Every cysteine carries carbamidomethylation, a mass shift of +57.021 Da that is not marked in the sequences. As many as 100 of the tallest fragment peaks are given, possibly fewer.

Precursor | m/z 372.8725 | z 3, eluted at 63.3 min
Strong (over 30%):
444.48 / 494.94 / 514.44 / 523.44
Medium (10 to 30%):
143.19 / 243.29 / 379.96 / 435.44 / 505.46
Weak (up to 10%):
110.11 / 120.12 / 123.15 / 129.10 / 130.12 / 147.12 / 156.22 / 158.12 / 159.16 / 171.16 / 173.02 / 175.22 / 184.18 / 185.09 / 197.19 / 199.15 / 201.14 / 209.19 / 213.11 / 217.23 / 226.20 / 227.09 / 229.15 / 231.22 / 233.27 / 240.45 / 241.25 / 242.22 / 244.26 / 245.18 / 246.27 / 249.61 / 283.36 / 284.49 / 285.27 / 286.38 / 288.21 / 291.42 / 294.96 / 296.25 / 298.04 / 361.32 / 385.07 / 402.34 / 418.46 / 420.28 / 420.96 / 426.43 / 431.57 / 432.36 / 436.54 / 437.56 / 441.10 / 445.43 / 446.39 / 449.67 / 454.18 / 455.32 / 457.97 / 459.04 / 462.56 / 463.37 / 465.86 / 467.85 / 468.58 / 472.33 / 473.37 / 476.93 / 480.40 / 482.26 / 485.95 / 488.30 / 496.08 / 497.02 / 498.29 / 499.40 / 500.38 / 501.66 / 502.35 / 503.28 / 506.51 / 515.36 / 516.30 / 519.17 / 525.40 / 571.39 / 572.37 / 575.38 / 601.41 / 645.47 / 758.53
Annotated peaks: {"120.12": "imm F", "147.12": "y1", "243.29": "y2-NH3", "379.96": "y6²⁺", "435.44": "y7-H2O²⁺", "444.48": "y7²⁺", "472.33": "b5", "473.37": "b5 M+1", "485.95": "b9²⁺ or y8-H2O²⁺", "494.94": "y8²⁺", "498.29": "y4", "499.40": "y4 M+1", "514.44": "y9-H2O²⁺", "523.44": "y9²⁺", "645.47": "y5"}
Peptide call: AGTEIFHTLK (prob. 0.99)
Mods: none
Chemical formula: C51H81N13O15
Monoisotopic mass: 1115.5975 Da
Precursor error: -1.6 ppm
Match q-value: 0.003
Protein: Enolase (eno, Q6MPQ2)
Position in protein: 181-190
Taxon: Bdellovibrio bacteriovorus
Observed mass: 1115.596 Da
Order not shown by the fragments: H7-L9

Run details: Recorded for this sample: organism: Bdellovibrio bacteriovorus; material: cells; extract: sucrose gradient top fraction (soluble cytosolic proteins); method: LTQ Orbitrap Velos, CID, 120 min stepped gradient. Peptides were produced with trypsin as the protease. Fragmentation was carried out by CID. Fragment m/z values are accurate only to about 0.5.